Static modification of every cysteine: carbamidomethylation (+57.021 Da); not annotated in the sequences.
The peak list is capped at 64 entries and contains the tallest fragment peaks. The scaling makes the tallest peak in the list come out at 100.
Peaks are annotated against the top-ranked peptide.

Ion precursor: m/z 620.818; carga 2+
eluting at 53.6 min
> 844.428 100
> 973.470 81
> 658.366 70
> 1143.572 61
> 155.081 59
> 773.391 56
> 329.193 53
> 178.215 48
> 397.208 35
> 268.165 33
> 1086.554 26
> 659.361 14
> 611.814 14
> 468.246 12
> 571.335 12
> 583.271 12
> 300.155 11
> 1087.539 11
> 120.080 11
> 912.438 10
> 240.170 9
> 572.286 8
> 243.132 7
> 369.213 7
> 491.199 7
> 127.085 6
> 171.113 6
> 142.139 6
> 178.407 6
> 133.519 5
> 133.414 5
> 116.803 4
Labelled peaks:
y3	329.19
y4	571.34
y5	658.37
y6	773.39
y7	844.43
y8	973.47
y9	1086.55
y10	1143.57
y10++	572.29
b2	155.08
b3	268.17
b4	397.21
b5	468.25
b6	583.27
b8	912.44
a2	127.09
a3	240.17
a4	369.21
precursor-H2O++	611.81
int. GL	171.11
int. LE	243.13
int. GLE	300.16
Call: PGLEADSK[GG]PGR - 0.99
Elemental formula: C51H85N17O19
Bond coverage: 8 of 10
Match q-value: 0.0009
Protein match: Dynein axonemal assembly factor 5 (DNAAF5, Q86Y56)
Protein's organism: Homo sapiens
Observed mass: 1239.621 Da
Cleavage: one end was not made by the enzyme

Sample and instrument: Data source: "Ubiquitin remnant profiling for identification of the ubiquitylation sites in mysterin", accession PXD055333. The sample was taken from Homo sapiens. Conditions of this sample: strain: HEK293T; material: cells; genotype: mysterin RING finger mutant (H4014N) overexpression; extract: K-ε-GG ubiquitin remnant peptide enrichment. The proteins had been digested by trypsin. Spectra were acquired by HCD fragmentation; the instrument was Orbitrap Fusion Lumos.